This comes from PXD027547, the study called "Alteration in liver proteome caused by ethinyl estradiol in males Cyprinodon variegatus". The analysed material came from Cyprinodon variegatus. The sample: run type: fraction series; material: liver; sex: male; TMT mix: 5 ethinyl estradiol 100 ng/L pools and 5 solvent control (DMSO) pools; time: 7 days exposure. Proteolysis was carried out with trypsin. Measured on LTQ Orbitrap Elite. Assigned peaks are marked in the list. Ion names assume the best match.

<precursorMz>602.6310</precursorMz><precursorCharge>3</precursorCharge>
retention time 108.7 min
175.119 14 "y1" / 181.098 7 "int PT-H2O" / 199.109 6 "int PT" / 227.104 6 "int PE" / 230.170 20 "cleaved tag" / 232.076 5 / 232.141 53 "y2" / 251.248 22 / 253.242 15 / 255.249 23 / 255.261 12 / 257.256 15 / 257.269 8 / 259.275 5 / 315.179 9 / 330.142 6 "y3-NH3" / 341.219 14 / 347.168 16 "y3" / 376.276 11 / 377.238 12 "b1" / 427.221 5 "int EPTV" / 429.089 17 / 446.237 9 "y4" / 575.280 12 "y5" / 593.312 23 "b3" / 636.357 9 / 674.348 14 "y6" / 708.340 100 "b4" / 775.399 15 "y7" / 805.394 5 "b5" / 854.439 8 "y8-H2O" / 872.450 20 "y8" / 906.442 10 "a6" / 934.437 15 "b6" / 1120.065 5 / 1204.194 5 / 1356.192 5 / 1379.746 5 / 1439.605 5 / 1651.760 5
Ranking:
- (+229.16)-FTDDPEPTVEVN(+0.98)GR, 99%
Formula: C75[13C]4H121N18[15N]O29 | Theoretical neutral mass: 1804.8682 Da | Intensity explained: 65% | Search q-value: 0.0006 | Species: Cyprinodon variegatus | Neutral mass: 1804.871 Da | Order taken from the database: T2-D3